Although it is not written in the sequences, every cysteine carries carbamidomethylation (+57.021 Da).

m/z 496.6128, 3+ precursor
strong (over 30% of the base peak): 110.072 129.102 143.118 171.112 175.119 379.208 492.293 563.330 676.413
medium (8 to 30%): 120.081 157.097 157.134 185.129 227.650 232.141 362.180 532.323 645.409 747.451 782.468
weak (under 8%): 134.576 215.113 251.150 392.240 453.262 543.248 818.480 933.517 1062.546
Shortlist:
  GIVGVEDAALALFGR	99%
Molecular formula: C67H110N18O20 | Mass error: +1.5 ppm | Explained intensity: 85% | Backbone bonds with an ion: 11 of 14 | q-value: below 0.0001 | Organism: Myxococcus xanthus | Neutral mass: 1486.817 Da | Stretches of unproven order: G1-I2, V3-V5
Explained peaks: y1+ (175.119); y2+ (232.141); y3+ (379.208); y4+ (492.293); y5+ (563.330); y6+ (676.413); y7+ (747.451); y8+ (818.480); y9+ (933.517); y10+ (1062.546); b2+ (171.112); y2-NH3+ (215.113); y3-NH3+ (362.180); a2+ (143.118); int VG-CO (129.102); int VG (157.097); int AL-CO (157.134); int AL (185.129); F immonium (120.081)

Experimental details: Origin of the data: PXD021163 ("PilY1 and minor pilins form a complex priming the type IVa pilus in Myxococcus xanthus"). The sample material stems from Myxococcus xanthus DK 1622. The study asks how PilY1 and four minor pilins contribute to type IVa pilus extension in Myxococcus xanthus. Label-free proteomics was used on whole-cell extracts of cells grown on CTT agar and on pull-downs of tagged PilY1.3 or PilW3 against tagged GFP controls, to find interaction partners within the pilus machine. The protease used was trypsin. Recorded on Q Exactive.